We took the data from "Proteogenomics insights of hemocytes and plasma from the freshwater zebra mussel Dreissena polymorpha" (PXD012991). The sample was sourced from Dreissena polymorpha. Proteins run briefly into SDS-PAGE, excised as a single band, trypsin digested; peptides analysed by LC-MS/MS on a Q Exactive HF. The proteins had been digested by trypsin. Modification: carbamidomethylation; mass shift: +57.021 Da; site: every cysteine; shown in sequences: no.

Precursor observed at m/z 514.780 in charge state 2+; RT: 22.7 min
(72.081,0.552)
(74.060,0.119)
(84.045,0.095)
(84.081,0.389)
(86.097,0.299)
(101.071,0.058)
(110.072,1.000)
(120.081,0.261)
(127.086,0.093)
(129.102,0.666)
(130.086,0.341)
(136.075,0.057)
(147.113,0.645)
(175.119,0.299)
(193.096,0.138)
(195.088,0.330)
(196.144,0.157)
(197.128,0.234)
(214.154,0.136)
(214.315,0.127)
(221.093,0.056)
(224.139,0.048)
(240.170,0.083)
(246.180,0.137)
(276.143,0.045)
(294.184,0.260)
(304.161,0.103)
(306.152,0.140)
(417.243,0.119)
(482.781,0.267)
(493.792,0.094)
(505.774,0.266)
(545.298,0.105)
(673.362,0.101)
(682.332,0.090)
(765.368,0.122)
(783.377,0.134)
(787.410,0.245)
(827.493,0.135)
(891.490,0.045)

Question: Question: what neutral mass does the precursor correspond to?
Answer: With 1.00728 as the proton mass, (m/z − 1.00728) × 2 = 1027.545 Da.

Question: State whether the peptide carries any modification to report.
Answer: Yes, the peptide is modified: oxidation on M4.

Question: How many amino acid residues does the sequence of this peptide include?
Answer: Length: 10 residues.

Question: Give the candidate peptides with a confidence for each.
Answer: HGVM[+15.9949]IGATVK
How sure: 99%

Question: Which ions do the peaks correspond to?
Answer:
immonium V 72.081
immonium T 74.060
immonium K-NH3 84.081
immonium L/I 86.097
immonium H 110.072
y1-H2O 129.102
y1-NH3 130.086
y1 147.113
b2 195.088
y2 246.180
b3-H2O 276.143
b6++ 306.152
prec-CH4SO++ 482.781
prec-H2O++ 505.774
b7 682.332
b8-H2O 765.368
b8 783.377
y9-CH4SO 827.493
y9 891.490

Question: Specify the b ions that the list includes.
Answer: b2, b6, b7 and b8.